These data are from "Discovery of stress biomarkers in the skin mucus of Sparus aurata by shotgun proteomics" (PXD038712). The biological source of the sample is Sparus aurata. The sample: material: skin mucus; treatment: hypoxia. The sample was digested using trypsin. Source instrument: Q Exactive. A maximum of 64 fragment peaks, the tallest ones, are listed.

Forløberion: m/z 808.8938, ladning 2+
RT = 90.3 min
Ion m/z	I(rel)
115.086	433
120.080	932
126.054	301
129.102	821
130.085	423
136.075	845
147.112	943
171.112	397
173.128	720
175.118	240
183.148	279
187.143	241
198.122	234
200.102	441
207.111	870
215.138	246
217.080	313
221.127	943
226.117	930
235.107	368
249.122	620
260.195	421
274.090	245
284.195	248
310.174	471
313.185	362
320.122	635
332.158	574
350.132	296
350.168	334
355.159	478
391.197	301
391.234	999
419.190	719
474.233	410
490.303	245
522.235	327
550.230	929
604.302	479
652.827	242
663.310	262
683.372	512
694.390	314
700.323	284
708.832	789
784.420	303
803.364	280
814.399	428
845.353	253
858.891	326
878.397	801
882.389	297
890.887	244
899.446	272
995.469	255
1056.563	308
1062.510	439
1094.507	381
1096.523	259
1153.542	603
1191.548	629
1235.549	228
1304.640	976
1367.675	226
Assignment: SLPQEYDTPLYYK
Reliability: confident
Also possible: none
PTMs: none | Molecular formula: C76H109N15O24 | Calculated monoisotopic mass: 1615.7770 Da | Intensity explained: 26% | Bond coverage: 8 of 12 | Species: Sparus aurata
Fragment ions: y_1 = 147.112, y_2 = 310.174, y_5 = 683.372, y_6 = 784.420, y_7 = 899.446, y_8 = 1062.510, y_9 = 1191.548, y_11++ = 708.832, y_1-H2O = 129.102, y_1-NH3 = 130.085, b_6-H2O = 700.323, a_2 = 173.128, internal PQE = 355.159, imm(Y) = 136.075